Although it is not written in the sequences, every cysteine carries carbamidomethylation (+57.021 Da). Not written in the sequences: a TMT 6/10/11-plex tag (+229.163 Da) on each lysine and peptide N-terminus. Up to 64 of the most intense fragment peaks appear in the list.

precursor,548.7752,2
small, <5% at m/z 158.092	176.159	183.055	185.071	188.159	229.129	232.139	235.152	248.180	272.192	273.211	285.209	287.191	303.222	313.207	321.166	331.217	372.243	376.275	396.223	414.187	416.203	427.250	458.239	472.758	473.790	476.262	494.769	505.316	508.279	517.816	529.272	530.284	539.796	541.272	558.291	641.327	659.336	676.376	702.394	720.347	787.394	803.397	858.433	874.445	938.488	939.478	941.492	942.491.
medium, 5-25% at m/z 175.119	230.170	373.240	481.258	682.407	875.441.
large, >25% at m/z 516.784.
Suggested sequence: M(+15.99)NMTQAR 0.85; else anything else 0.15
Modifications: oxidation on M1
Molecular formula: C40[13C]4H78N13[15N]O14S2
Calculated mass: 1095.5368 Da
Precursor mass error: -0.9 ppm
Bond coverage: 2 of 6
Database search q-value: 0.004
Order taken from the database: N2-A6
Identified fragments: y1 = 175.119; y6 = 720.347; y1-NH3 = 158.092; y2-NH3 = 229.129; y4-NH3 = 458.239; b2-CH4SO = 427.250; b3-CH4SO = 558.291; b4-CH4SO = 659.336; b5-CH4SO = 787.394; b6-CH4SO = 858.433; cleaved tag = 230.170

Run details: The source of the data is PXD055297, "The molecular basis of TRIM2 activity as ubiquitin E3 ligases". Species listed for the study: Homo sapiens and Mus musculus. Proteins were cut into peptides with trypsin. Fragmentation was carried out by HCD.